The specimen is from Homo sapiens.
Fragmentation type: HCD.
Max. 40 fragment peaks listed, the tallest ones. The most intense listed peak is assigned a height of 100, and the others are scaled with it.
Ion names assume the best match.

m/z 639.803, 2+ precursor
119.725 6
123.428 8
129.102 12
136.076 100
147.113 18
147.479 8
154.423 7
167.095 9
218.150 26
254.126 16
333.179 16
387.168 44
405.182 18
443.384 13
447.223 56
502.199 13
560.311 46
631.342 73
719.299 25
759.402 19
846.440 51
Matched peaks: 147.11: y1, 218.15: y2, 333.18: y3, 447.22: y4, 560.31: y5, 631.34: y6, 759.40: y7, 846.44: y8, 719.30: b7, 129.10: y1-18, 502.20: b5-18, 136.08: imm(Y)
Sequence: [Gln->pyro-Glu]-QGTYSQALNDAK
Reliability: 99%
Modifications: cyclisation to pyroglutamate on the N-terminus | Calculated mass: 1277.5888 Da | Matched intensity: 78% | Protein: FAS-associated factor 2 (FAF2, Q96CS3) | Taxon: Homo sapiens | Measured neutral mass: 1277.591 Da | Order not fixed by the main ion series: Q1-Y4